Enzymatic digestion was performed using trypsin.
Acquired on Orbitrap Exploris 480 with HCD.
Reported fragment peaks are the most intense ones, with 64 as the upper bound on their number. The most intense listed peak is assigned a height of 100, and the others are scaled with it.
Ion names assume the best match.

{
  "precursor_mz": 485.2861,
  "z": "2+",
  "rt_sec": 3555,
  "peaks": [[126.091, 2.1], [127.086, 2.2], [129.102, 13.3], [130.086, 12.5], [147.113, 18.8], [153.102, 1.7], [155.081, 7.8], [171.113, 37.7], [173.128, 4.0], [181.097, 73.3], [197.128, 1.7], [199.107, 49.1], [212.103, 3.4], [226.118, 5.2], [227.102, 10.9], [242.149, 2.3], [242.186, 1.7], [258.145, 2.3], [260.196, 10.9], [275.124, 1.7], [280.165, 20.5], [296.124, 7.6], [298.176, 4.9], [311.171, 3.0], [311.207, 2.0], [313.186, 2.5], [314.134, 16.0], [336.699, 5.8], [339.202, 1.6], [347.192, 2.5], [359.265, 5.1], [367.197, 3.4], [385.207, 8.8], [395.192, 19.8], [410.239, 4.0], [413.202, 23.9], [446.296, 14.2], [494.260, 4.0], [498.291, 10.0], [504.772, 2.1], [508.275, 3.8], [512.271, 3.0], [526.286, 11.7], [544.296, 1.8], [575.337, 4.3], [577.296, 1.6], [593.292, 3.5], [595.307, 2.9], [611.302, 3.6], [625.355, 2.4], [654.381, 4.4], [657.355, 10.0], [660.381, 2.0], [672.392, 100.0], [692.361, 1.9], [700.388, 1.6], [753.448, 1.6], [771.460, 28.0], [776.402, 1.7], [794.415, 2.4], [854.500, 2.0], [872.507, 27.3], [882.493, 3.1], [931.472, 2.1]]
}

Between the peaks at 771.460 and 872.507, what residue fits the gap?
Measured gap 101.047 versus residue mass 101.048: a match to threonine (T).

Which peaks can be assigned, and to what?
  129.102 y1-H2O
  130.086 y1-NH3
  147.113 y1
  171.113 a2
  181.097 b2-H2O
  197.128 VP internal
  199.107 b2
  227.102 PE internal
  242.186 y2-H2O
  260.196 y2
  280.165 b3-H2O
  296.124 PES-H2O internal
  298.176 b3
  314.134 PES internal
  336.699 y6²⁺
  359.265 y3
  413.202 VPES internal
  446.296 y4
  526.286 PESVL internal
  575.337 y5
  593.292 b6-H2O
  611.302 b6
  654.381 y6-H2O
  672.392 y6
  692.361 b7-H2O
  753.448 y7-H2O
  771.460 y7
  854.500 y8-H2O
  872.507 y8

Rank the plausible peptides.
#1 PTVPESVLK - 90%

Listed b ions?
b2, b3 and b6.

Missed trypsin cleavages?
None present.